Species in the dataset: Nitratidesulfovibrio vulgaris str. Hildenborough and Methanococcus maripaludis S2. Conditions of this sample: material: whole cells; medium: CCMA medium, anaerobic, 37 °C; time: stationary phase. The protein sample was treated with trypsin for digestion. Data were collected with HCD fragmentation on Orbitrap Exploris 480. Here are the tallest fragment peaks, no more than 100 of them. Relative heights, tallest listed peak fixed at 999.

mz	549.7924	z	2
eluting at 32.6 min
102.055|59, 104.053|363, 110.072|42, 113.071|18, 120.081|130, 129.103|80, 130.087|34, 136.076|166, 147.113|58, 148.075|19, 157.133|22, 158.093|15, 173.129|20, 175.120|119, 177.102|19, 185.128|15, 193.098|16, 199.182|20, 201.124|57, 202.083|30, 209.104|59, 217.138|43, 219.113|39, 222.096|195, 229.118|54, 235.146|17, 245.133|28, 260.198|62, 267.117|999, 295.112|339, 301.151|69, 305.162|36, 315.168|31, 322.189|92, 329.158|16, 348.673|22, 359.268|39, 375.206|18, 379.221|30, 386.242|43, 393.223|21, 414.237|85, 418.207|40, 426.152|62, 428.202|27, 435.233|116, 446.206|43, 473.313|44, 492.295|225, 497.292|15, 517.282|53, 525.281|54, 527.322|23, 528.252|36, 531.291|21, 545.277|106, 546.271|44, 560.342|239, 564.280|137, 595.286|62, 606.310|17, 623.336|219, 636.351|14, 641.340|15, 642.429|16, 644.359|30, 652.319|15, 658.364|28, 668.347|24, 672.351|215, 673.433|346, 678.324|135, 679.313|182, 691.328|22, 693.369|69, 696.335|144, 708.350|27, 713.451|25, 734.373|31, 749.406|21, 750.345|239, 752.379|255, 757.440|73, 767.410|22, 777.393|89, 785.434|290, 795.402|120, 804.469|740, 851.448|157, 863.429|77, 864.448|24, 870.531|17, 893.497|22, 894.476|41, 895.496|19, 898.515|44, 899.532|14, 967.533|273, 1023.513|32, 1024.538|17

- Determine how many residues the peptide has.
  9 residues in total.

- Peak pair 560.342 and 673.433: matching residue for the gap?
  The observed gap, 113.091, agrees with the residue mass of leucine or isoleucine (L/I), 113.084.

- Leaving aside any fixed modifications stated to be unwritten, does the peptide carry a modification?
  No, there is none to report.

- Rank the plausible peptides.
  MYMLSNVLK, probability 0.99

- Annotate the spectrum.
  imm. M (104.05), y1-H2O (129.10), y1-NH3 (130.09), imm. Y (136.08), y1 (147.11), int(LS-CO) (173.13), int(LS) (201.12), int(SN) (202.08), int(ML-CO) (217.14), int(ML) (245.13), y2 (260.20), a2 (267.12), b2 (295.11), int(SNV) (301.15), int(LSN) (315.17), y3 (359.27), int(LSNV) (414.24), b3 (426.15), int(MLSN) (446.21), y4 (473.31), y5 (560.34), y6 (673.43), y7 (804.47), y8 (967.53)